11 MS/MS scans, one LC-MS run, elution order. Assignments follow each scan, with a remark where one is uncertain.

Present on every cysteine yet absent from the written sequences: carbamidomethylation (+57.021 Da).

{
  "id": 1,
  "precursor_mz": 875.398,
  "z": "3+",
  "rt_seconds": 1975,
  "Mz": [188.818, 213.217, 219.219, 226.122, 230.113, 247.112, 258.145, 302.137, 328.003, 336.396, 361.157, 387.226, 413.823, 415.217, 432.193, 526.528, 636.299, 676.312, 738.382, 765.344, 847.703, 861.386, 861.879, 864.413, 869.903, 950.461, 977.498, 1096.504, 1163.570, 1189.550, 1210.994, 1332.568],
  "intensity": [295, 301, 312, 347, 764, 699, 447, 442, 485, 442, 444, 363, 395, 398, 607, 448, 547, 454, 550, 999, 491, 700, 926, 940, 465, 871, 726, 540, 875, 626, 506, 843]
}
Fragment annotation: 636.299 y_5, 765.344 y_6 +E, 864.413 y_7 +V, 977.498 y_8 +I, 1163.570 y_10 +GE, 1096.504 y_18(2+), 247.112 b_2 +VM(ox), 361.157 b_3 +N, 432.193 b_4 +A, 1332.568 b_11, 258.145 y_2-18
Assignment: VM(ox)NAPERMEEEQGEIVECSIEK isolated at M+1
Confidence: 0.90
Bond coverage: 9 of 21
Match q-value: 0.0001

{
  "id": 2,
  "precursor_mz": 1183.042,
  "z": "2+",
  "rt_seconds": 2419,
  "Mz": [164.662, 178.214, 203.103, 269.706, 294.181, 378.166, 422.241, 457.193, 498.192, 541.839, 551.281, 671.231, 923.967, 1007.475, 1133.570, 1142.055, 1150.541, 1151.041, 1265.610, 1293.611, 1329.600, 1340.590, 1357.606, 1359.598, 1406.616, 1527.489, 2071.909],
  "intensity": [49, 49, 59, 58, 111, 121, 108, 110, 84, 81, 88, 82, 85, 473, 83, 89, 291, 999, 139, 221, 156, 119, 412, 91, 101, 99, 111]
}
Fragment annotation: 294.181 y_2 +FK, 422.241 y_3 +Q, 551.281 y_4 +E, 1007.475 y_8, 378.166 b_3 +TEF, 1357.606 b_11, 1293.611 b_11-64, 1340.590 b_11-17, 203.103 a_2, 1150.541 prec-64(2+), 457.193 internal PTEE, 1151.041 prec-64(2+)+i
Assignment: TEFLFM(ox)DRDSVPTEEEQFK isolated at M+1
Confidence: 0.90
Bond coverage: 5 of 18
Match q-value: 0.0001

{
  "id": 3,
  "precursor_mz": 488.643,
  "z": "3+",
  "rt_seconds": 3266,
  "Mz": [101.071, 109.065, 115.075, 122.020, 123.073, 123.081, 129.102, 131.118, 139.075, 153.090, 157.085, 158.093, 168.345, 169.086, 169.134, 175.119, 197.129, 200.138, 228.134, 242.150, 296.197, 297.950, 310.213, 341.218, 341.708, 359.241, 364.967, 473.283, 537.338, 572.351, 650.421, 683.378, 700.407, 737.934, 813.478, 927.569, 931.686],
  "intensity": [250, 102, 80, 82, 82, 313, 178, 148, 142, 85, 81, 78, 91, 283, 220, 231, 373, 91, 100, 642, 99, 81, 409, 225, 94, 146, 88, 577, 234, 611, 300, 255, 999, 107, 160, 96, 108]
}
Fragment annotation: 175.119 y_1 +R, 359.241 y_3 +LA, 473.283 y_4 +N, 572.351 y_5 +V, 700.407 y_6 +Q, 242.150 b_2 +IQ, 341.218 b_3 +V, 537.338 b_5 +PV, 650.421 b_6 +L, 158.093 y_1-17, 683.378 y_6-17, 169.134 internal VP-28, 197.129 internal VP, 200.138 internal QV-28, 228.134 internal QV, 296.197 internal VPV, 310.213 internal PVL, 101.071 imm Q
Assignment: IQVPVLIQVNLAR isolated at M+1
Confidence: 0.99
Bond coverage: 9 of 12
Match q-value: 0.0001

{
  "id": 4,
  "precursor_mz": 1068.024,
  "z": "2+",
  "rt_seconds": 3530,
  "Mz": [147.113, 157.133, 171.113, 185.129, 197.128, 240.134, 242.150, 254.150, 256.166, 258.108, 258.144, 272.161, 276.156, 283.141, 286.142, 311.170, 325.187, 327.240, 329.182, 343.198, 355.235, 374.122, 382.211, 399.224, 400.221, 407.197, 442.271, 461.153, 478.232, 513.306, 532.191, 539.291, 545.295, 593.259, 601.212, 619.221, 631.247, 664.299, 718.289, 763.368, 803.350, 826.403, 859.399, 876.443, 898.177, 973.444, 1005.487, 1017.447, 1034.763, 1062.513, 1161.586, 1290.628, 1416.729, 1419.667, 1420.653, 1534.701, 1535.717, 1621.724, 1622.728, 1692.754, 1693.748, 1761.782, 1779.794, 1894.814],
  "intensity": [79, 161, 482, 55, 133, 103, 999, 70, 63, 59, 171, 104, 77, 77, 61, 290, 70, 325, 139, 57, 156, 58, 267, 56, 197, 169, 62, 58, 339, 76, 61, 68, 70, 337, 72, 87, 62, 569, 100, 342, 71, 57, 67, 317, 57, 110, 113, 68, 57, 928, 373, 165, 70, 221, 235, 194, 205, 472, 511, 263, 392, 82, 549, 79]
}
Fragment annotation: 147.113 y_1 +K, 276.156 y_2 +E, 407.197 y_3 +M, 478.232 y_4 +A, 593.259 y_5 +D, 664.299 y_6 +A, 763.368 y_7 +V, 876.443 y_8 +L, 1005.487 y_9 +E, 1062.513 y_10 +G, 1161.586 y_11 +V, 1290.628 y_12 +E, 1419.667 y_13 +E, 1534.701 y_14 +D, 1621.724 y_15 +S, 1692.754 y_16 +A, 1779.794 y_17 +S, 171.113 b_2 +VA, 242.150 b_3 +A, 355.235 b_4 +I, 442.271 b_5 +S, 513.306 b_6 +A, 973.444 b_10, 258.144 y_2-18, 1761.782 y_17-18, 826.403 b_9-18, 327.240 a_4, 157.133 internal AI-28, 185.129 internal AI, 254.150 internal AIS-18, 256.166 internal AAI, 258.108 internal ADA, 272.161 internal AIS, 286.142 internal EVG, 343.198 internal AAIS, 374.122 internal DEE, 399.224 internal VGEL, 461.153 internal SDEE, 1535.717 y_14+i, 1622.728 y_15+i, 1693.748 y_16+i
Assignment: VAAISASDEEVGELVADAMEK isolated at M+1
Confidence: 0.99
Bond coverage: 19 of 20
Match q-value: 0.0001

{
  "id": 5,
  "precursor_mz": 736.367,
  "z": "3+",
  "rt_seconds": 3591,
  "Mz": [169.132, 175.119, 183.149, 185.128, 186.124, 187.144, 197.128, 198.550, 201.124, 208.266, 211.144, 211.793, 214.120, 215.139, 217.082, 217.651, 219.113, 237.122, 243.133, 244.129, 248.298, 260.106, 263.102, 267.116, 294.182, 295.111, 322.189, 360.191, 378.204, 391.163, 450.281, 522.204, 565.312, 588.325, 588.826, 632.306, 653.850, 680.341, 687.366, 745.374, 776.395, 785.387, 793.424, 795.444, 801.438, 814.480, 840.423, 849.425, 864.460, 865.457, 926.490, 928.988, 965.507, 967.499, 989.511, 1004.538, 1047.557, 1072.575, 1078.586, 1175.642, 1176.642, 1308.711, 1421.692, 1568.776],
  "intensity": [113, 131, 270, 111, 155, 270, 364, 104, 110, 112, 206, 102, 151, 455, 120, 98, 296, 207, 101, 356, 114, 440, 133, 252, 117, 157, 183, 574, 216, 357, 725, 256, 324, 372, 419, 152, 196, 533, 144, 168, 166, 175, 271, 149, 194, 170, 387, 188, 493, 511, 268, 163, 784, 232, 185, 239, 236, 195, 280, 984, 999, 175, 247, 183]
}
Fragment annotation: 450.281 y_3 +FRK, 565.312 y_4 +D, 680.341 y_5 +D, 793.424 y_6 +I, 864.460 y_7 +A, 965.507 y_8 +T, 1078.586 y_9 +L, 1175.642 y_10 +P, 588.325 y_10(2+), 653.850 y_11(2+) +M, 1421.692 y_12 +D, 1568.776 y_13 +F, 215.139 b_2 +LT, 378.204 b_3 +Y, 776.395 y_6-17, 840.423 y_14-17(2+), 197.128 b_2-18, 360.191 b_3-18, 187.144 a_2, 183.149 internal PL-28, 185.128 internal AI, 211.144 internal PL, 260.106 internal MQ, 263.102 internal FD, 267.116 internal YM-28, 295.111 internal YM, 391.163 internal QFD, 522.204 internal MQFD, 588.826 y_10(2+)+i, 865.457 y_7+i, 1176.642 y_10+i
Assignment: LTYMQFDMPLTAIDDFRK isolated at M+2
Confidence: 0.98
Bond coverage: 13 of 17
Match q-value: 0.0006

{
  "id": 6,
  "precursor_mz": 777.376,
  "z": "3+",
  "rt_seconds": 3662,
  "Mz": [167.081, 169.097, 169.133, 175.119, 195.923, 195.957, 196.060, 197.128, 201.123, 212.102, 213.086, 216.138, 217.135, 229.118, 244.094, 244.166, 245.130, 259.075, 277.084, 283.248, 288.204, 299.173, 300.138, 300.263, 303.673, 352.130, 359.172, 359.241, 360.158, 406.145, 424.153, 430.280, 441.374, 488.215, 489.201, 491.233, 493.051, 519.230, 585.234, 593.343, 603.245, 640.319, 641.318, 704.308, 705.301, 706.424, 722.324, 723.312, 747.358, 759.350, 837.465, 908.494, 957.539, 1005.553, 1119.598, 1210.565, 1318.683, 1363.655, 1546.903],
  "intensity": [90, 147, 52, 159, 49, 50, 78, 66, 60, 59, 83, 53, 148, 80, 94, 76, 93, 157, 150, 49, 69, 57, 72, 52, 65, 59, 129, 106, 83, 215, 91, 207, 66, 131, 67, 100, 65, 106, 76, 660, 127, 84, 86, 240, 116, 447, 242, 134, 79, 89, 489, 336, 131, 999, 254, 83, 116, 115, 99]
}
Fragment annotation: 175.119 y_1 +R, 288.204 y_2 +I, 359.241 y_3 +A, 430.280 y_4 +A, 593.343 y_5 +Y, 706.424 y_6 +L, 837.465 y_7 +M, 908.494 y_8 +A, 1005.553 y_9 +P, 1119.598 y_10 +N, 1363.655 y_12 +N(deam)E, 277.084 b_2 +EM(ox), 424.153 b_3 +F, 722.324 b_6 +LNA, 747.358 y_13-17(2+), 213.086 b_2-64, 259.075 b_2-18, 406.145 b_3-18, 519.230 b_4-18, 704.308 b_6-18, 705.301 b_6-17, 169.097 internal AP, 212.102 internal NP, 217.135 internal PF-28, 244.094 internal EN, 245.130 internal PF, 299.173 internal LNA, 300.138 internal PAM, 489.201 internal PFN(deam)E
Assignment: EM(ox)FLNAPFN(deam)ENPAMLYAAIR isolated at M+1
Confidence: 0.80
Other possibilities: EM(ox)FLNAPFNENPAMLYAAIR isolated at M+2 (0.05); something else (0.15)
The extra dalton could be deamidation or an isotope peak.

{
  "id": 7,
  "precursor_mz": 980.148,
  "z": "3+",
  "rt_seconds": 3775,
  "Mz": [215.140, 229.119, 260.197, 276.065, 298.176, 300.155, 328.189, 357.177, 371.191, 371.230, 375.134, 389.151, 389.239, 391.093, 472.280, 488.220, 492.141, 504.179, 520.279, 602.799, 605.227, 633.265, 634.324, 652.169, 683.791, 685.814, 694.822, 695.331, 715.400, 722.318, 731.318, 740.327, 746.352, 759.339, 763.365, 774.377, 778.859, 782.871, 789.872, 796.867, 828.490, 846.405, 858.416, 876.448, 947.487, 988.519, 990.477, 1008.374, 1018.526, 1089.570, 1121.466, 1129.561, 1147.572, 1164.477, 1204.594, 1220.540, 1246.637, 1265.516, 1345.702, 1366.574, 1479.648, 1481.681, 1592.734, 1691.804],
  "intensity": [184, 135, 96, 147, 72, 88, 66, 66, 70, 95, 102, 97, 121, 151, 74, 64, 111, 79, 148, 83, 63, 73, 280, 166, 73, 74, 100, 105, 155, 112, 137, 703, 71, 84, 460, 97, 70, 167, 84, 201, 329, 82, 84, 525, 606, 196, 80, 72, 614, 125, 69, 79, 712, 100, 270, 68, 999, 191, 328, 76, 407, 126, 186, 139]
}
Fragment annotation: 260.197 y_2 +IK, 389.239 y_3 +E, 520.279 y_4 +M, 634.324 y_5 +N, 763.365 y_6 +E, 876.448 y_7 +I, 947.487 y_8 +A, 1018.526 y_9 +A, 1147.572 y_10 +E, 1246.637 y_11 +V, 1345.702 y_12 +V, 215.140 b_2 +IT, 472.280 b_5 +TGV, 715.400 b_7 +KD, 828.490 b_8 +I, 988.519 b_9 +C, 1089.570 b_10 +T, 1204.594 b_11 +D, 602.799 b_11(2+), 1479.648 b_13 +CD, 740.327 b_13(2+), 1592.734 b_14 +L, 796.867 b_14(2+), 1691.804 b_15 +V, 846.405 b_15(2+), 371.230 y_3-18, 1129.561 y_10-18, 858.416 y_15-18(2+), 298.176 b_3-18, 731.318 b_13-18(2+), 229.119 internal DI, 276.065 internal DC, 300.155 internal VEA, 328.189 internal DLV, 357.177 internal IEN, 371.191 internal VEAA, 375.134 internal ENM, 389.151 internal DIC, 391.093 internal DCD, 488.220 internal CDLV, 492.141 internal TDCD, 504.179 internal DCDL
Assignment: ITTGVKDICTDCDLVVEAAIENMEIK isolated at M+1
Confidence: 0.99
Bond coverage: 19 of 25
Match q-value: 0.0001

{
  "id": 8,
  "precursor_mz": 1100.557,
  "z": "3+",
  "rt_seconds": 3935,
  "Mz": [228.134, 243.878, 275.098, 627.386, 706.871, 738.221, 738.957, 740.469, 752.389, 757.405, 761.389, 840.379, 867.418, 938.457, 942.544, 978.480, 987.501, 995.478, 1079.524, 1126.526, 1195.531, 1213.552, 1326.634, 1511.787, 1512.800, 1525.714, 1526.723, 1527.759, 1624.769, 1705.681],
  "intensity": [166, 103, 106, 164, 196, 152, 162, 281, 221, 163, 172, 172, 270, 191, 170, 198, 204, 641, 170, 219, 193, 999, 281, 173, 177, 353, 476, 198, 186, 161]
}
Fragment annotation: 752.389 y_6, 867.418 y_7 +D, 938.457 y_8 +A, 995.478 y_9 +G, 1126.526 y_10 +M, 1213.552 y_11 +S, 1326.634 y_12 +I, 1525.714 y_14 +AQ, 1624.769 y_15 +V, 627.386 b_6, 740.469 b_7 +I, 942.544 b_9 +AM, 706.871 b_13(2+), 1511.787 b_14 +V, 1195.531 y_11-18, 1512.800 b_14+i, 1526.723 y_14+i
Assignment: KKDLAAIAMSYGYVYVAQISMGADYNQTVK isolated at M+1
Confidence: 0.70
Other possibilities: KKDLAAIAMSYGYVYVAQ(deam)ISMGADYNQTVK (0.20)
The extra dalton could be deamidation or an isotope peak.

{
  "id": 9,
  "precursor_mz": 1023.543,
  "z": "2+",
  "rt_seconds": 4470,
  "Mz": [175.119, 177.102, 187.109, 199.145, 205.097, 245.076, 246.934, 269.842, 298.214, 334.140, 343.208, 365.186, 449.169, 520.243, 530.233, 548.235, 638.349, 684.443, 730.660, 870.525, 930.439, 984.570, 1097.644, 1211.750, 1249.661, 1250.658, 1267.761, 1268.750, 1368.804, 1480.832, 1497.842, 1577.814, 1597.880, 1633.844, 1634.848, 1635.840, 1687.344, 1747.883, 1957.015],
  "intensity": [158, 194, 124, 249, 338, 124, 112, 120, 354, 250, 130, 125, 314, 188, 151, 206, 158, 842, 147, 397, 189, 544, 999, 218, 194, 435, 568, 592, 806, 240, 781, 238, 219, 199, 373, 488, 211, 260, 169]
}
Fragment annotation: 175.119 y_1 +R, 684.443 y_6, 870.525 y_7 +W, 984.570 y_8 +N, 1097.644 y_9 +L, 1267.761 y_11 +GI, 1368.804 y_12 +T, 1497.842 y_13 +E, 205.097 b_2 +GF, 334.140 b_3 +E, 449.169 b_4 +D, 548.235 b_5 +V, 1480.832 y_13-17, 530.233 b_5-18, 177.102 a_2, 520.243 a_5, 187.109 internal SV, 245.076 internal ED
Assignment: GFEDVETGILNWPLSVLR isolated at M+1
Confidence: 0.99
Bond coverage: 11 of 17
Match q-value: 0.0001

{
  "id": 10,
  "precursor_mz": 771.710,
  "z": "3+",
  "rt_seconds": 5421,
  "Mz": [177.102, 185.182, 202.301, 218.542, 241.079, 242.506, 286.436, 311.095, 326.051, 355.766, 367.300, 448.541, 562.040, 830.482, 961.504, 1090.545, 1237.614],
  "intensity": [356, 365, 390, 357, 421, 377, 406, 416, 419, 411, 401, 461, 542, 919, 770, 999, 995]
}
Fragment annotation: 830.482 y_7, 961.504 y_8 +M, 1090.545 y_9 +E, 1237.614 y_10 +F, 241.079 b_2-18
Assignment: EEGFDEIAALFEMVADIEKR isolated at M+1
Confidence: 0.60
Other possibilities: something else (0.40)

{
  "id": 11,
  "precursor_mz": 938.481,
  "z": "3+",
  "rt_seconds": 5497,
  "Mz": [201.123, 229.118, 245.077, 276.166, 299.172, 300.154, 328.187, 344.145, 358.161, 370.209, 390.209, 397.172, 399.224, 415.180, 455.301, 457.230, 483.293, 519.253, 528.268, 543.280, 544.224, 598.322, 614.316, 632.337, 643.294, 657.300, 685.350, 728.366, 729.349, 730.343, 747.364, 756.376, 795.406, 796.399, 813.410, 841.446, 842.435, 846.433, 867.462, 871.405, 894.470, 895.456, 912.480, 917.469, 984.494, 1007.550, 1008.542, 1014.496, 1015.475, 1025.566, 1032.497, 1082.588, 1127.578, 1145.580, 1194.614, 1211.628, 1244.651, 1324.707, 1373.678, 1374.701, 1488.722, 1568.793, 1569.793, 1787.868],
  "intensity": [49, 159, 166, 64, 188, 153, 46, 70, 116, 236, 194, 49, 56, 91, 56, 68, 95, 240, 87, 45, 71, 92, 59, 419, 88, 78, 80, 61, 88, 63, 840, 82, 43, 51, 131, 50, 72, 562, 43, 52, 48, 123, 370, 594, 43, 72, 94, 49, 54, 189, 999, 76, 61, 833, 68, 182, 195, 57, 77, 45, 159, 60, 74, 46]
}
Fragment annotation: 276.166 y_2 +TR, 390.209 y_3 +N, 519.253 y_4 +E, 632.337 y_5 +L, 747.364 y_6 +D, 846.433 y_7 +V, 917.469 y_8 +A, 1032.497 y_9 +D, 1145.580 y_10 +L, 1244.651 y_11 +V, 1488.722 y_13 +DE, 1787.868 y_16 +GEI, 299.172 b_3 +ALN, 370.209 b_4 +A, 483.293 b_5 +L, 598.322 b_6 +N(deam), 685.350 b_7 +S, 813.410 b_8 +Q, 912.480 b_9 +V, 1025.566 b_10 +L, 1082.588 b_11 +G, 1211.628 b_12 +E, 1324.707 b_13 +I, 1568.793 b_15 +DE, 729.349 y_6-18, 730.343 y_6-17, 1015.475 y_9-17, 1127.578 y_10-18, 795.406 b_8-18, 894.470 b_9-18, 895.456 b_9-17, 1007.550 b_10-18, 1008.542 b_10-17, 455.301 a_5, 201.123 internal LN(deam)-28, 229.118 internal LN(deam), 245.077 internal DE, 300.154 internal ALN(deam), 328.187 internal VLD, 344.145 internal DEV, 358.161 internal EID, 399.224 internal VLGE, 415.180 internal GEID, 457.230 internal IDEV, 1569.793 b_15+i
Assignment: ALNALN(deam)SQVLGEIDEVLDAVDLENTR isolated at M+1
Confidence: 0.90
Bond coverage: 21 of 25

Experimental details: Organisms in this study: Anaerostipes caccae and Pseudoramibacter alactolyticus. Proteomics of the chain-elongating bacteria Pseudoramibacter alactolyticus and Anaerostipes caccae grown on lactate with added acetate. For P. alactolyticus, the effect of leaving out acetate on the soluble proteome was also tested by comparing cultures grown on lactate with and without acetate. Digestion: trypsin. Acquisition details: instrument Q Exactive, fragmentation HCD.